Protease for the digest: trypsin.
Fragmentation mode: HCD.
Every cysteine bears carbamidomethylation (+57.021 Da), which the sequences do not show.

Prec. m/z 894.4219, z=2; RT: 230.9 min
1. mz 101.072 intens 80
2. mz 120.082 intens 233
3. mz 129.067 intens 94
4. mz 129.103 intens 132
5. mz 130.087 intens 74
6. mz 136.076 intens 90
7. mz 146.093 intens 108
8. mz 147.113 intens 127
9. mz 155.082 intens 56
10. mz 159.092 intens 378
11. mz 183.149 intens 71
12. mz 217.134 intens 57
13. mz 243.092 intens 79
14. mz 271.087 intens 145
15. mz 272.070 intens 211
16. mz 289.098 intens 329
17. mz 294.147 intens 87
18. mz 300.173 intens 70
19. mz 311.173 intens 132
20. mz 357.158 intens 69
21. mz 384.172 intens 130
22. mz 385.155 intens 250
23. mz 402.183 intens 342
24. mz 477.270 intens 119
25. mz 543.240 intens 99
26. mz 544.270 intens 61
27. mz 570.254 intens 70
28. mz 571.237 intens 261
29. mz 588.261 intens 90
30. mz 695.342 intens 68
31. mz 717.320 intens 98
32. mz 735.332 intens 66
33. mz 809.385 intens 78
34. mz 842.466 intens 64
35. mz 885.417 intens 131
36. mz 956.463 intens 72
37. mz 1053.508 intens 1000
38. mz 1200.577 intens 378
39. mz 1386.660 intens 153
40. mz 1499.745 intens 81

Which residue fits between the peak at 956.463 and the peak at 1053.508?
Between the peaks lies a gap of 97.045, matching proline (P), for which the residue mass is 97.053.

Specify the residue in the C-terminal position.
Lysine, written K.

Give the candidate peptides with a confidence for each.
QCLWFPFNSMSSGVK
Estimated confidence: high, 99%

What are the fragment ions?
y1 = 147.113, y5 = 477.270, y7 = 695.342, y8 = 809.385, y9 = 956.463, y10 = 1053.508, y11 = 1200.577, y12 = 1386.660, y13 = 1499.745, b2 = 289.098, b3 = 402.183, b4 = 588.261, b5 = 735.332, y1-H2O = 129.103, y1-NH3 = 130.087, b2-H2O = 271.087, b2-NH3 = 272.070, b3-H2O = 384.172, b3-NH3 = 385.155, b4-H2O = 570.254, b4-NH3 = 571.237, b5-H2O = 717.320, a1 = 101.072, p-H2O^2 = 885.417, int(LW) = 300.173, immonium F = 120.082, immonium W = 159.092

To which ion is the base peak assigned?
m/z 1053.508 represents y10, namely the last 10 residues (PFNSMSSGVK), charge 1+.

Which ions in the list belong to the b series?
b2, b3, b4 and b5.